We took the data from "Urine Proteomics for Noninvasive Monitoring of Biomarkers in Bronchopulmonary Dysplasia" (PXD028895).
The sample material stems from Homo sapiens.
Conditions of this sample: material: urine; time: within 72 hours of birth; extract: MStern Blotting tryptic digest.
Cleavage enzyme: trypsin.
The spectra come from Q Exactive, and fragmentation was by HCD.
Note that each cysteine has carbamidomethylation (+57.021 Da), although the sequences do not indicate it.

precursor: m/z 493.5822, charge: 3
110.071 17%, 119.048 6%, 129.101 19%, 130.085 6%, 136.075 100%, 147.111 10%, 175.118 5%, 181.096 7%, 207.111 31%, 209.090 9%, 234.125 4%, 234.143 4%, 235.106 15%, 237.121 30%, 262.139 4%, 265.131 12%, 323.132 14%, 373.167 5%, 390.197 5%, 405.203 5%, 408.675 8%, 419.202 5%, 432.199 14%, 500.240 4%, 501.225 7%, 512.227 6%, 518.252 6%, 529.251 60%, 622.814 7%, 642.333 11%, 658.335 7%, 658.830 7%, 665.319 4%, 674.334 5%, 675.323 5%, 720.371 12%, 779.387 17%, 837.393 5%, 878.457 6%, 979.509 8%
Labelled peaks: 175.118 y1; 432.199 y3; 529.251 y4; 265.131 y4^2+; 642.333 y5; 779.387 y6; 390.197 y6^2+; 878.457 y7; 979.509 y8; 622.814 y11^2+; 658.335 y12^2+; 235.106 b2; 837.393 b8; 419.202 b8^2+; 512.227 y4-NH3; 207.111 a2; 110.071 imm(H); 136.075 imm(Y)
Proposed sequence: YAAGHTVHLPPCR 99%
PTMs: only the fixed ones; Elemental formula: C65H99N21O17S; Precursor mass error: -0.1 ppm; Cleavages seen: 9 of 12; From protein: Fibulin-2 (FBLN2, P98095); Residues: 146-158; Neutral mass: 1477.725 Da